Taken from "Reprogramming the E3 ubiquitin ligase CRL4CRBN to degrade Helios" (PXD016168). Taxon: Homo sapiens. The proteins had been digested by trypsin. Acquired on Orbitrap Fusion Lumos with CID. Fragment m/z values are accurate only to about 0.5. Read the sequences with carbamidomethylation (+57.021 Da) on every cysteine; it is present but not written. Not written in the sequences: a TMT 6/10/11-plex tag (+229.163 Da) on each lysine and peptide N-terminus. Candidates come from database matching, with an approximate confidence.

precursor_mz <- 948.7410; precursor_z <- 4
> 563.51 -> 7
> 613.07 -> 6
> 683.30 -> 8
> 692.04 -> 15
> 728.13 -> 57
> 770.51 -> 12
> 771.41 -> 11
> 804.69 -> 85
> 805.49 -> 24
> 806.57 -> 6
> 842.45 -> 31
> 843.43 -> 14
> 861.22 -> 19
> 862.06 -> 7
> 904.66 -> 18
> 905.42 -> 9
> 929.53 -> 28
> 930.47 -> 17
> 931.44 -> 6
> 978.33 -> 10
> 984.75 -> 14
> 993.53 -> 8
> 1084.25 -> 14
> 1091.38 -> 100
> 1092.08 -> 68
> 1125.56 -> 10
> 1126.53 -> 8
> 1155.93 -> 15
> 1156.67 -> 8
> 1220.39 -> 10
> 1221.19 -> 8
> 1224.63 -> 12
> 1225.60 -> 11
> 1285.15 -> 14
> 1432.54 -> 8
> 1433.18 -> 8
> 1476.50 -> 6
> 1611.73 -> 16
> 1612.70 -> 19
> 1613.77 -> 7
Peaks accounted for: 692.04 -> y10++, 804.69 -> y12++ +PQ, 861.22 -> y13++ +L, 904.66 -> y14++ +S, 1091.38 -> y17++ +PEF, 728.13 -> y17+++, 1155.93 -> y18++ +E, 1220.39 -> y19++ +E, 1432.54 -> y23++, 842.45 -> b5, 929.53 -> b6 +S, 1125.56 -> b8 +PV, 563.51 -> b8++, 1224.63 -> b9 +V, 1611.73 -> b12 +EEE, 1084.25 -> b17-H2O++, 978.33 -> y15++ or y24-H2O+++, 843.43 -> b5 13C, 1126.53 -> b8 13C, 1225.60 -> b9 13C, 1612.70 -> b12 13C
Peptide: EQQNISPVVEEEPEFSLPQPSLHDLTQDK [fairly confident, 90%]
Mods: only the fixed ones | Elemental formula: C161[13C]8H265N39[15N]2O57 | Theoretical neutral mass: 3790.9307 Da | Source protein: Zinc finger C3H1 domain-containing protein (ZFC3H1, O60293) | Protein's organism: Homo sapiens